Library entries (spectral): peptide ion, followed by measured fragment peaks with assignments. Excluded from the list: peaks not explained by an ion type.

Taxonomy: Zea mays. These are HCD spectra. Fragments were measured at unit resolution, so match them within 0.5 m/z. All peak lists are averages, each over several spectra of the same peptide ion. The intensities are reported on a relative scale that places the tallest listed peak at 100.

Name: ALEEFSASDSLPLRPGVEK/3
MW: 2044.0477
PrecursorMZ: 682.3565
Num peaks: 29
157.14 58 a2
185.13 36 b2
258.16 7 y2-H2O
314.28 8 b3
443.30 5 b4
448.44 17 y8^2
457.26 8 y13^3
511.38 3 y5-H2O
548.54 9 y10^2
606.01 7 y11^2
649.60 23 y12^2
728.69 34 y14^2
802.25 32 y15^2
877.64 5 y8-H2O
895.64 100 y8
896.62 36 y8 isotope
931.26 19 y17^2
1008.67 10 y9
1009.72 5 y9 isotope
1095.72 19 y10
1096.74 9 y10 isotope
1210.76 10 y11
1211.78 5 y11 isotope
1297.80 17 y12
1298.80 9 y12 isotope
1368.83 7 y13
1369.82 4 y13 isotope
1455.87 6 y14
1456.88 5 y14 isotope
Probability correct: 99%

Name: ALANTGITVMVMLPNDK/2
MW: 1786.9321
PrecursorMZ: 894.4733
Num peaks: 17
157.15 23 a2
185.15 28 b2
256.17 15 b3
262.19 18 y2
353.25 23 b4-NH3
376.29 17 y3
473.34 100 y4
474.28 18 y4 isotope
511.32 16 b6-NH3
586.42 27 y5
624.46 14 b7-NH3
717.51 21 y6
816.52 17 y7
947.55 23 y8
1147.67 39 y10
1148.68 14 y10 isotope
1317.81 14 y12
Probability correct: 99%